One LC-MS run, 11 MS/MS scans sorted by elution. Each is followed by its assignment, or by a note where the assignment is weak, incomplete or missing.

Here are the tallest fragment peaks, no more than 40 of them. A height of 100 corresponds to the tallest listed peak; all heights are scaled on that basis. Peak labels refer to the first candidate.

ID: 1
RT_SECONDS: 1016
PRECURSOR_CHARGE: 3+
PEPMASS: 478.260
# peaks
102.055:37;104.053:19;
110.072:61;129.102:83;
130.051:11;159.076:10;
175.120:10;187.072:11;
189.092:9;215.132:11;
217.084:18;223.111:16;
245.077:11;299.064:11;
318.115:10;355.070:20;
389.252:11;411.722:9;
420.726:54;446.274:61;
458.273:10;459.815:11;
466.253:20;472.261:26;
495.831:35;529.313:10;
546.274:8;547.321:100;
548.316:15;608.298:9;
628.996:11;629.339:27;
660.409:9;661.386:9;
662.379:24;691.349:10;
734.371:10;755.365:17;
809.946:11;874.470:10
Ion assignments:
102.055  a1
175.120  y1
389.252  y3
446.274  y4
472.261  precursor-H2O³⁺
529.313  y5-H2O
547.321  y5
660.409  y6
755.365  b6-H2O
Putative peptide: EEKKEEITGTLR
Estimated confidence: 90%
Modified residues: none; Matched intensity: 33%; Bonds covered: 5 of 11; From protein: Talin-1 (TLN1, Q9Y490); Species: Homo sapiens

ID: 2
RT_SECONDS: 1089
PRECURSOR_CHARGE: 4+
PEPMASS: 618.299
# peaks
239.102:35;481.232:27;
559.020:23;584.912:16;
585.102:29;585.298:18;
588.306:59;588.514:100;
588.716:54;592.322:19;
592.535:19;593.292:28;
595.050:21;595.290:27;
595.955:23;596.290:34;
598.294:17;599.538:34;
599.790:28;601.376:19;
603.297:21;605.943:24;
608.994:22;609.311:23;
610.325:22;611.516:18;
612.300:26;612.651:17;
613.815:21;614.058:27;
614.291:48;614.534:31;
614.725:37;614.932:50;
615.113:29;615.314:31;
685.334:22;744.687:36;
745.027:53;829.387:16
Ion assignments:
239.102  y2
481.232  y5
595.955  b15³⁺
596.290  b15³⁺ M+1
605.943  y16³⁺
685.334  y7
744.687  b20³⁺
745.027  b20³⁺ M+1
829.387  b14²⁺
Putative peptide: [Gln->pyro-Glu]-QGKTEKHESQRDYSKGFGGKYG
Estimated confidence: 60%

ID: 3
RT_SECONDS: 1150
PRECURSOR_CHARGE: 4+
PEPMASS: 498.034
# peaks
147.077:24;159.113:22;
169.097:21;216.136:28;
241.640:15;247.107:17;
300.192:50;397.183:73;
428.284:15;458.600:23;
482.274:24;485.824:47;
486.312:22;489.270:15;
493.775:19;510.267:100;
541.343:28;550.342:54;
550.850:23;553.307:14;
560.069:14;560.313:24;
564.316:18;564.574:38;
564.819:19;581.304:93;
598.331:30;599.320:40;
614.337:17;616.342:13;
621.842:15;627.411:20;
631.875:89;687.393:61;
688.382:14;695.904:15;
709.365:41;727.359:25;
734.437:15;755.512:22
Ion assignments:
169.097  internal PA
300.192  y3
397.183  b3-H2O
428.284  y4
485.824  y9²⁺
493.775  precursor-NH3⁴⁺
510.267  b4-H2O
541.343  y10-H2O²⁺
550.342  y10²⁺
581.304  b5-H2O
599.320  b5
627.411  y6
631.875  y11²⁺
687.393  y12-NH3²⁺
695.904  y12²⁺
709.365  b6-H2O
755.512  y7
Putative peptide: EERLAQYESKKAKKPAL
Estimated confidence: 99%
Modified residues: none; Matched intensity: 63%; Bonds covered: 8 of 16; From protein: Elongation factor 1-beta (EEF1B2, P24534); Species: Homo sapiens

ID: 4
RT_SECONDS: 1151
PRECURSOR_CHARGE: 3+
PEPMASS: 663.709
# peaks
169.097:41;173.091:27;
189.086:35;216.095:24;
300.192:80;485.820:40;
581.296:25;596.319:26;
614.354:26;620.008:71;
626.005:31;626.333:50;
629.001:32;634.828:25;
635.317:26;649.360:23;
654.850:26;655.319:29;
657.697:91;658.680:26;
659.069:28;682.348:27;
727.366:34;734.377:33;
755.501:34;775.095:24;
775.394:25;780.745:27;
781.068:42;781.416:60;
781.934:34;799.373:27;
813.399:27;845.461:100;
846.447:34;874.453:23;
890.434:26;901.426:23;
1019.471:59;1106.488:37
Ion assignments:
300.192  y3
485.820  y9²⁺
581.296  b5-H2O
657.697  precursor-H2O³⁺
727.366  b6
755.501  y7
781.416  b13²⁺
845.461  b14²⁺
890.434  b7
1019.471  b8
1106.488  b9
Putative peptide: EERLAQYESKKAKKPAL
Estimated confidence: 90%
Modified residues: none; Matched intensity: 40%; Bonds covered: 7 of 16; From protein: Elongation factor 1-beta (EEF1B2, P24534); Species: Homo sapiens

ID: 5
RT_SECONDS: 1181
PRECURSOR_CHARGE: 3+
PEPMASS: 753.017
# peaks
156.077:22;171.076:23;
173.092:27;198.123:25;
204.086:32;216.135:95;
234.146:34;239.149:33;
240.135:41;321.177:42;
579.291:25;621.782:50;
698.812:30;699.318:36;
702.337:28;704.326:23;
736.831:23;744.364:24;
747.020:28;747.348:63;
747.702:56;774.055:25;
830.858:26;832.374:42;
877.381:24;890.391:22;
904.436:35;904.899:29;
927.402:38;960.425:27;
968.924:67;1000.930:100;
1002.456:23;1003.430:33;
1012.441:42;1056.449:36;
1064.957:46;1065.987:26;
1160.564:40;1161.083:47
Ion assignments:
216.135  y2-H2O
234.146  y2
239.149  b2-H2O
240.135  b2-NH3
321.177  y3
736.831  b13²⁺
830.858  b15²⁺
927.402  y17²⁺
960.425  b17-NH3²⁺
968.924  b17²⁺
1000.930  y18²⁺
1003.430  b18-H2O²⁺
1012.441  b18²⁺
1056.449  y19-NH3²⁺
1064.957  y19²⁺
Putative peptide: KQFTSSTSYNRGDSTFESKS
Estimated confidence: 90%
Modified residues: none; Matched intensity: 46%; Bonds covered: 7 of 19; From protein: Fibrinogen alpha chain (FGA, P02671); Species: Homo sapiens

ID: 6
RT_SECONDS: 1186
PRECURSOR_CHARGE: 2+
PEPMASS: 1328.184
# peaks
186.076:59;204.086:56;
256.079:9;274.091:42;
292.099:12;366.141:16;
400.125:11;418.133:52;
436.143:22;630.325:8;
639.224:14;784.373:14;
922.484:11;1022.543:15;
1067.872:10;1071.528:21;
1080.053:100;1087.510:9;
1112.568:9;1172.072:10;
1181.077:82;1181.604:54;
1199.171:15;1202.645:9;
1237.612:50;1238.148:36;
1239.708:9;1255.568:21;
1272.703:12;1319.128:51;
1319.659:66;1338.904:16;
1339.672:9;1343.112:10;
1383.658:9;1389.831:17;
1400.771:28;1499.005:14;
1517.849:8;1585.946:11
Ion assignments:
784.373  y14²⁺
922.484  b17²⁺
1022.543  b19²⁺
1071.528  b10-NH3
1080.053  b20²⁺
1172.072  b22-H2O²⁺
1181.077  b22²⁺
1181.604  y21-H2O²⁺
1237.612  b23²⁺
1255.568  y11
1272.703  b12
1319.659  precursor-NH3²⁺
1383.658  y12
1400.771  b13
Putative peptide: SSTKGQTKRNLAKGKEESLDSDLY
Estimated confidence: 60%

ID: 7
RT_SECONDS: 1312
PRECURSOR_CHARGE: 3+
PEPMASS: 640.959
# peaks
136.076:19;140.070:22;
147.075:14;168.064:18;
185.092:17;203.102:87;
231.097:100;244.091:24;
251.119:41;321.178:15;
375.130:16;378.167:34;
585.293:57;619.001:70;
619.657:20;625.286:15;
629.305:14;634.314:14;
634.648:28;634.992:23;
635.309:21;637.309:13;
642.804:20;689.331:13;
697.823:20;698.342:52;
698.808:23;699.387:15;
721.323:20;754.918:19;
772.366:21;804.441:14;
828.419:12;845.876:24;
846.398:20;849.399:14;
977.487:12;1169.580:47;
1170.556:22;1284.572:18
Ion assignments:
203.102  a2
231.097  b2
321.178  y3
375.130  internal MQD
378.167  b3
585.293  y10²⁺
642.804  y11²⁺
697.823  y12-H2O²⁺
772.366  y13²⁺
845.876  y14²⁺
1169.580  y10
Putative peptide: TEFMQDPDEEHLKKSS
Estimated confidence: 90%
Modified residues: none; Matched intensity: 41%; Bonds covered: 5 of 15; From protein: PDZ and LIM domain protein 7 (PDLIM7, Q9NR12); Species: Homo sapiens

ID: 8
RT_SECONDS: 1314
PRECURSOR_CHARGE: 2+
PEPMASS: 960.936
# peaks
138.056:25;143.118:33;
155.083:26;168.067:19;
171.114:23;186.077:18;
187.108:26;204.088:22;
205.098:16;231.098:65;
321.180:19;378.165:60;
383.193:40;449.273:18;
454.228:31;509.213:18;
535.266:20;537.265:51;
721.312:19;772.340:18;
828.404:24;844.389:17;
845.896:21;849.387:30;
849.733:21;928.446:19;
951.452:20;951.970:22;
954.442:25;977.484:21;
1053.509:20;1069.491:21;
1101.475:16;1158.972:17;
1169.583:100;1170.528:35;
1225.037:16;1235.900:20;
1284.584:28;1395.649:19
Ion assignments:
231.098  b2
321.180  y3
378.165  b3
449.273  y4
509.213  b4
721.312  internal PDEEHL
845.896  y14²⁺
1169.583  y10
1284.584  y11
1395.649  y12-NH3
Putative peptide: TEFMQDPDEEHLKKSS
Estimated confidence: 90%
Modified residues: none; Matched intensity: 34%; Bonds covered: 7 of 15; From protein: PDZ and LIM domain protein 7 (PDLIM7, Q9NR12); Species: Homo sapiens

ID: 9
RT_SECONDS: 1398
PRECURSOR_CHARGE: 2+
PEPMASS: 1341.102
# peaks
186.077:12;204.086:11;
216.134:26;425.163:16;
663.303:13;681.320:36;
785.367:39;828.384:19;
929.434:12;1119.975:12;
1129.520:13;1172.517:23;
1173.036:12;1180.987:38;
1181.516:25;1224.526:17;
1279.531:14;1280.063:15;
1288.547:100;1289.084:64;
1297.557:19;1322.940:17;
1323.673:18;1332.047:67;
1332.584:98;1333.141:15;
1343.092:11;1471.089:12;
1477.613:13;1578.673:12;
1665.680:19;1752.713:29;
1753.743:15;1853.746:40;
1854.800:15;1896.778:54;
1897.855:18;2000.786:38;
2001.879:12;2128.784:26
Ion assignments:
216.134  y2-H2O
425.163  b4
663.303  b6-H2O
681.320  b6
785.367  y7
828.384  b7
929.434  b8
1172.517  y21²⁺
1180.987  b21²⁺
1224.526  b22²⁺
1280.063  b23-NH3²⁺
1288.547  b23²⁺
1289.084  y23-NH3²⁺
1297.557  y23²⁺
1332.584  precursor-NH3²⁺
1578.673  y14
Putative peptide: SSYSKQFTSSTSYNRGDSTFESKS
Estimated confidence: 90%
Modified residues: none; Matched intensity: 51%; Bonds covered: 11 of 23; From protein: Fibrinogen alpha chain (FGA, P02671); Species: Homo sapiens

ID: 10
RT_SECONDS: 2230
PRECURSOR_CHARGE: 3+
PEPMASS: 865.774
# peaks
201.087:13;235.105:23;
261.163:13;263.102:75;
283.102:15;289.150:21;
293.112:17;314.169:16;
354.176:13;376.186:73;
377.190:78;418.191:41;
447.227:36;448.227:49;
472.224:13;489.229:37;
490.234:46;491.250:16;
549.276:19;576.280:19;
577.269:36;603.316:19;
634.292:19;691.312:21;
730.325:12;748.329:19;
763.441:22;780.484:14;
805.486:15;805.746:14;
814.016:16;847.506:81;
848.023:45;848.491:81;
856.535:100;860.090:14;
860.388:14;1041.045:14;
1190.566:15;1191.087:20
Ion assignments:
293.112  y2-H2O
860.090  precursor-NH3³⁺
1041.045  b20²⁺
Putative peptide: SKGFGGKYGIDKDKVDKSAVGFEY
Estimated confidence: 60%

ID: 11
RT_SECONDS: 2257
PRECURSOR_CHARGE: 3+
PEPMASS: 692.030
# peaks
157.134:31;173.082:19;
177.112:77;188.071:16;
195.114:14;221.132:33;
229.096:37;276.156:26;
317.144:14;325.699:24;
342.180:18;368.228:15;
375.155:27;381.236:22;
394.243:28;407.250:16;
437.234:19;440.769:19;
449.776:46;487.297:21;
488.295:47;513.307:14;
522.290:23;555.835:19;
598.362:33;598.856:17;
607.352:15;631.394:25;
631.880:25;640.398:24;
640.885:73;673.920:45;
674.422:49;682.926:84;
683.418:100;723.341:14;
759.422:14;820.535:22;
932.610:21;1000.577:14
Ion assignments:
157.134  a2
276.156  y2
759.422  y6
1000.577  y8
Putative peptide: ALKDEEKMELQEIQLKE
Estimated confidence: 60%

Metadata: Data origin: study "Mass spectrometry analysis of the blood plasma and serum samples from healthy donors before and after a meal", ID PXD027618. The sample derives from Homo sapiens. Recorded for this sample: material: blood serum; clinical group: healthy; extract: endogenous peptides (below 10 kDa ultrafiltrate, C18 desalted). The workflow contained no protease digestion step. For these measurements the instrument was Q Exactive HF.